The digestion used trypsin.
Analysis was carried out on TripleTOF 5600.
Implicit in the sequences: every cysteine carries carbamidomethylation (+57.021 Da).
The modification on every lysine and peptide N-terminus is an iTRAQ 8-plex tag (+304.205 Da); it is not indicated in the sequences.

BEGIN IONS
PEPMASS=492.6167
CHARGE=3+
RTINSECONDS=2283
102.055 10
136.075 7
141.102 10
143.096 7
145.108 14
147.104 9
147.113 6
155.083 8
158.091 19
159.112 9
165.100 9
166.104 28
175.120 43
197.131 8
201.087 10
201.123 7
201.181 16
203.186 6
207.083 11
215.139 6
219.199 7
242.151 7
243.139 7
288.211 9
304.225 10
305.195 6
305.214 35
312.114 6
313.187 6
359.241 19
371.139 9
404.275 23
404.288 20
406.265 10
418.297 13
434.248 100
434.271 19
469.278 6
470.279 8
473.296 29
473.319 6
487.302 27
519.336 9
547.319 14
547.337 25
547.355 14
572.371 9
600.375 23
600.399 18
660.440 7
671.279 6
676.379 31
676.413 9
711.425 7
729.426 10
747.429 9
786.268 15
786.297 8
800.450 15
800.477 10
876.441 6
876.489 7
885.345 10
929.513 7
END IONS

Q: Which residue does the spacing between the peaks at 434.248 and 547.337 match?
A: That is a gap of 113.089, so it matches leucine or isoleucine (L/I) (residue mass 113.084).

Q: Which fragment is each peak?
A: y1 +R 175.120; y3 +AL 359.241; y4 +Q 487.302; y5 +I 600.375; y6 +E 729.426; y7 +A 800.450; y8 +E 929.513; b1 +E 434.248; b2 +I 547.337; b3 +E 676.379; b4 +A 747.429; y1-NH3 158.091; y4-NH3 470.279; y6-H2O 711.425; a1 406.265; a2 519.336; int. EA 201.087; int. IQ 242.151; int. IQA 313.187; imm. E 102.055; tag ion 305.214

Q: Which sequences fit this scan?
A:
- EIEAEIQALR (very strong, 99%)

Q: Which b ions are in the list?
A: b1, b2, b3 and b4.

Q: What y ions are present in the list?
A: y1, y3, y4, y5, y6, y7 and y8.

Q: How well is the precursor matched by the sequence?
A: Expected m/z 492.6172; deviation -1.0 ppm.